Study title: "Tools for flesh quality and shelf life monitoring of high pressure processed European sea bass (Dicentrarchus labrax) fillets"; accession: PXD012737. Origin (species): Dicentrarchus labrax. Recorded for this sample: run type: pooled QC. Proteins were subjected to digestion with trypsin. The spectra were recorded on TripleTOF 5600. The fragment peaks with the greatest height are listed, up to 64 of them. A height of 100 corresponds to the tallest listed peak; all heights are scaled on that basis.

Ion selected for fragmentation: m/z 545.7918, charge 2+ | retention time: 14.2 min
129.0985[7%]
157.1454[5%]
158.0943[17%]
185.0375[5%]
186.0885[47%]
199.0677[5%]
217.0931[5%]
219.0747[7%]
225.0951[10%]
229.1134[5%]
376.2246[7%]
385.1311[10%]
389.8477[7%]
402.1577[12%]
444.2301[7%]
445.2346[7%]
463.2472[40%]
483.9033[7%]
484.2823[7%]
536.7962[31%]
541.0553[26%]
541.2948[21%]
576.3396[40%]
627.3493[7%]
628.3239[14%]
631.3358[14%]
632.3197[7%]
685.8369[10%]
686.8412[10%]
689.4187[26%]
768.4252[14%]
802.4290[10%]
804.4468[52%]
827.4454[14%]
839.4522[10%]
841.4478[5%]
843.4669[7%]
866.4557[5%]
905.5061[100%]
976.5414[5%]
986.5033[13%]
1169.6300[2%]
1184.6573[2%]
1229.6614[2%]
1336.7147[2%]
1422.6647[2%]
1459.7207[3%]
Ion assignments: y8 (905.5061), y7 (804.4468), b2 (186.0885), y4 (463.2472), y5 (576.3396), y6 (689.4187), a2 (158.0943), b6 (628.3239), b4 (402.1577), b4-17 (385.1311), y3 (376.2246), y4-18 (445.2346), y9 (976.5414)
Peptide: NATDILSQTK (prob. 99%)
Chemical formula: C45H79N13O18
Precursor mass error: +2.2 ppm
Bond coverage: 7 of 9
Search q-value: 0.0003
Source protein: Nebulin (NEB, A0A8C4F3W3)
Position in protein: 5709-5718
Organism: Dicentrarchus labrax
Residues the ladder does not order: Q8-K10